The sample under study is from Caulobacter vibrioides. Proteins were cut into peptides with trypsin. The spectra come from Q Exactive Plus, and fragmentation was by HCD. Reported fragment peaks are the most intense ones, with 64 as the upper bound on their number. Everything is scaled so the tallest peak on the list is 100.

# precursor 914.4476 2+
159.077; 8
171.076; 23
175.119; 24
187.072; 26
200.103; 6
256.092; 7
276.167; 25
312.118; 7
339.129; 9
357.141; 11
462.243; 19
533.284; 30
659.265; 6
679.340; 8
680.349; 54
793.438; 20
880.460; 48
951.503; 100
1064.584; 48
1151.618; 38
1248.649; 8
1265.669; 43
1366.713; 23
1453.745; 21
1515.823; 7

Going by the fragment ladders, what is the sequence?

Precursor m/z 914.4476 at 2+ works out to 1826.881 Da neutral mass.

y series from the C-terminal end, starting value H2O + H+ (19.018):
y1 175.119: +156.101 = R
y2 276.167: +101.048 = T
y3 462.243: +186.076 = W
y4 533.284: +71.041 = A
y5 680.349: +147.065 = F
y6 793.438: +113.089 = L/I
y7 880.460: +87.022 = S
y8 951.503: +71.043 = A
y9 1064.584: +113.081 = L/I
y10 1151.618: +87.034 = S
y11 1265.669: +114.051 = N
y12 1366.713: +101.044 = T
y13 1453.745: +87.032 = S
Beyond the last y ion, up to the whole peptide (MH+): 374.14 = an open gap

Sequence with mass gaps: (374.14 Da)STNSLASLFAWTR. Each L may be isoleucine.

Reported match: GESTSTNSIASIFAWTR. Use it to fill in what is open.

374.14 = GEST (calculated 374.144)
Calculated mass 1826.880 Da; observed 1826.881 Da.

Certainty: secure, 99%
Peaks accounted for: 159.077 is a2, 175.119 is y1, 187.072 is b2, 256.092 is b3-H2O, 276.167 is y2, 357.141 is b4-H2O, 462.243 is y3, 533.284 is y4, 659.265 is b7-H2O, 680.349 is y5, 793.438 is y6, 880.460 is y7, 951.503 is y8, 1064.584 is y9, 1151.618 is y10, 1248.649 is y11-NH3, 1265.669 is y11, 1366.713 is y12, 1453.745 is y13